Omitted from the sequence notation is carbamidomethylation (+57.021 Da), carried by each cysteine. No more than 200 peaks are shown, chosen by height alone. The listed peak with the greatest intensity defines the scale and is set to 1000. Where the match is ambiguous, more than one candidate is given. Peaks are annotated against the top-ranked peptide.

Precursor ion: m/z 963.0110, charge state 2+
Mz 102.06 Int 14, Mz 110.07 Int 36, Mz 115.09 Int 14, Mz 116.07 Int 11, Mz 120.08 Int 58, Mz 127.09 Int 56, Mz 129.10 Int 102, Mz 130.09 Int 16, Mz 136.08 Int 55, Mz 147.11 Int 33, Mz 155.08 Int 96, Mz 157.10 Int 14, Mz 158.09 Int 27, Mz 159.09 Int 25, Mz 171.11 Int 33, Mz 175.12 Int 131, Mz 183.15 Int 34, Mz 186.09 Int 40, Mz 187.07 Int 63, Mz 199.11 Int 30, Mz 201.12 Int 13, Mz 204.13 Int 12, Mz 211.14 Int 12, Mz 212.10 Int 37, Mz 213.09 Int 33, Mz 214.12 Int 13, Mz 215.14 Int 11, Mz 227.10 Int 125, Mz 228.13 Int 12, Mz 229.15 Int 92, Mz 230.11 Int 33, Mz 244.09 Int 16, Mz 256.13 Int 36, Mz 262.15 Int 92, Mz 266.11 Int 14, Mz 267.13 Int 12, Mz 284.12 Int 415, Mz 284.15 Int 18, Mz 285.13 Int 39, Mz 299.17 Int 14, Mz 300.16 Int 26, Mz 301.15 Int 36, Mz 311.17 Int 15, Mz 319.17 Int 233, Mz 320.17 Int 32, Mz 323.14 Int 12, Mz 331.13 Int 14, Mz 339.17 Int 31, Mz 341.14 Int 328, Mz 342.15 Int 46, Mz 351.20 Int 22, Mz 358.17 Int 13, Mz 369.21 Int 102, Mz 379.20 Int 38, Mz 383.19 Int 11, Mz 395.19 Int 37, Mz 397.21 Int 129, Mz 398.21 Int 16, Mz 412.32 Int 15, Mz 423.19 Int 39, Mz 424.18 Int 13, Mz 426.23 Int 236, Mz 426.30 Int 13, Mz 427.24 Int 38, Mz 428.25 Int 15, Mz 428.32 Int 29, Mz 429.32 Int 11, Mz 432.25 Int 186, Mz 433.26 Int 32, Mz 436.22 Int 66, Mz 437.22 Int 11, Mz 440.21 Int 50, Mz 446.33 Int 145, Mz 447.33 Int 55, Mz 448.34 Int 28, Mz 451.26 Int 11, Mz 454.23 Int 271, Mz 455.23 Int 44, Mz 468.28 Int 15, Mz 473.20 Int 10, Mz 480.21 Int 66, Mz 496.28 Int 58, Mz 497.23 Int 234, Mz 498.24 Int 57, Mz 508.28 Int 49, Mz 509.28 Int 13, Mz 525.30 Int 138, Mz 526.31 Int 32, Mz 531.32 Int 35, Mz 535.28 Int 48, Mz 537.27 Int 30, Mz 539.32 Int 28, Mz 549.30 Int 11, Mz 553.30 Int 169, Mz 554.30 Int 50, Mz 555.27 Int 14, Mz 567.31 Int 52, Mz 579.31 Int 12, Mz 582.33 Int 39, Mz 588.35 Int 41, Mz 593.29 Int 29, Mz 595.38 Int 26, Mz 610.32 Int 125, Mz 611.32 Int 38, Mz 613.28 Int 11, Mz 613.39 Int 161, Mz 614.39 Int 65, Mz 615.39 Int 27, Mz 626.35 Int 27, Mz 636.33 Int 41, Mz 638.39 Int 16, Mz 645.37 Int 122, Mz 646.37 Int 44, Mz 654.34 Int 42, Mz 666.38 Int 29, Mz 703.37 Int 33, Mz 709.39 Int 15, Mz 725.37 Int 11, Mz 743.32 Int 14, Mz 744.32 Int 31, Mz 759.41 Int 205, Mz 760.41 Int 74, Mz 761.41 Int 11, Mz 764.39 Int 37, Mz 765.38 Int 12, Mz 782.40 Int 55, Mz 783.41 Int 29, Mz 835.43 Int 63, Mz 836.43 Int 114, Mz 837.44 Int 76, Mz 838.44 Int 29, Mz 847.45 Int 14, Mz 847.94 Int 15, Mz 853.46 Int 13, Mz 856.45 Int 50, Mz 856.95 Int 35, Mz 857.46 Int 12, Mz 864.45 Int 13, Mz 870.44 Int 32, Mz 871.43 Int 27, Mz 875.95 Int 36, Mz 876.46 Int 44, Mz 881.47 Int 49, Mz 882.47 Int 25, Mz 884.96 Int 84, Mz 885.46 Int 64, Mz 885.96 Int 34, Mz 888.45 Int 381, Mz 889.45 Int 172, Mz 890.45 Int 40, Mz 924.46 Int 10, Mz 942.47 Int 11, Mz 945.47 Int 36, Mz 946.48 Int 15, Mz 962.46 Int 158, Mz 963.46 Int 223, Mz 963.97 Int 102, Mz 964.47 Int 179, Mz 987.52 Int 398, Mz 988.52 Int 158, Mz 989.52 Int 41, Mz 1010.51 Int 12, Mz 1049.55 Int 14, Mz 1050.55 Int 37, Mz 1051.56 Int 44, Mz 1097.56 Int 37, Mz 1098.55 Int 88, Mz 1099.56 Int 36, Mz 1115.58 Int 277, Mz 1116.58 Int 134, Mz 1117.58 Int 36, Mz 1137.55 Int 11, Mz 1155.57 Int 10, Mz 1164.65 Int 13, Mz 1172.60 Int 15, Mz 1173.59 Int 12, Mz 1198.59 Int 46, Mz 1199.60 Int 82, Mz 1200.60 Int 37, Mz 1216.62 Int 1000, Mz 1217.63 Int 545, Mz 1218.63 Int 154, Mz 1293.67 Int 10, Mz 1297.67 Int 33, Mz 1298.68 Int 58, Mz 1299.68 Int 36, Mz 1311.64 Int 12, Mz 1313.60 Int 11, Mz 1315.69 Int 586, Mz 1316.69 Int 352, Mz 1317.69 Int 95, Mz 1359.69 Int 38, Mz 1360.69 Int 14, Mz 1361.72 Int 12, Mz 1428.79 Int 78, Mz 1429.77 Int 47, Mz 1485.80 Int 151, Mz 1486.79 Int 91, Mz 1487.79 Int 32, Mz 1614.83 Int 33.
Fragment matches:
y1 175.12
y2 262.15
y3 319.17
y4 432.25
y5 531.32
y6 588.35
y7 645.37
y8 759.41
y9 888.45
y10 987.52
y11 1115.58
y12 1216.62
y13 1315.69
y14 1428.79
y15 1485.80
y16 1614.83
y17(2+) 856.45
y18(2+) 884.96
b1 157.10
b2 214.12
b3 311.17
b4 440.21
b5 497.23
b6 610.32
b7 709.39
y1-NH3 158.09
y9-H2O 870.44
y9-NH3 871.43
y9-NH3(2+) 436.22
y11-H2O 1097.56
y11-NH3 1098.55
y12-NH3 1199.60
y13-H2O 1297.67
y13-NH3 1298.68
y17-H2O(2+) 847.45
y18-H2O(2+) 875.95
a1 129.10
a6 582.33
internal GP-CO 127.09
internal GP 155.08
internal GL 171.11
internal EG 187.07
internal PE-CO 199.11
internal VT 201.12
internal TQ-H2O 212.10
internal PE 227.10
internal QV 228.13
internal TQ 230.11
internal EN 244.09
internal GPE-H2O 266.11
internal GPE 284.12
internal EGL 300.16
internal GPEG 341.14
internal PEGL 397.21
internal VTQV 428.25
internal PEGLV 496.28
immonium E 102.06
internal GPE+i 285.13
y3+i 320.17
internal GPEG+i 342.15
internal PEGL+i 398.21
y4+i 433.26
b5+i 498.24
b6+i 611.32
y7+i 646.37
y8+i 760.41
y8+2i 761.41
y17(2+)+i 856.95
y17(2+)+2i 857.46
y18-H2O(2+)+i 876.46
y18(2+)+i 885.46
y18(2+)+2i 885.96
y9+i 889.45
y9+2i 890.45
y10+i 988.52
y10+2i 989.52
y11-NH3+i 1099.56
y11+i 1116.58
y11+2i 1117.58
y12-NH3+i 1200.60
y12+i 1217.63
y12+2i 1218.63
y13-NH3+i 1299.68
y13+i 1316.69
y13+2i 1317.69
Interpretation: (+43.01)-IGPEGLVTQVENGGVLGSR
Estimated probability: 0.99
PTMs: carbamylation on the N-terminus
Elemental formula: C81H137N25O29
Monoisotopic mass: 1924.0014 Da
Precursor mass error: +3.1 ppm
Matched intensity: 65%
Cleavages seen: 18 of 18
Precursor neutral mass: 1924.007 Da
Residues whose order the peaks leave open: none

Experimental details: organism=Homo sapiens. Digestion enzyme: trypsin. Spectra were acquired by HCD fragmentation.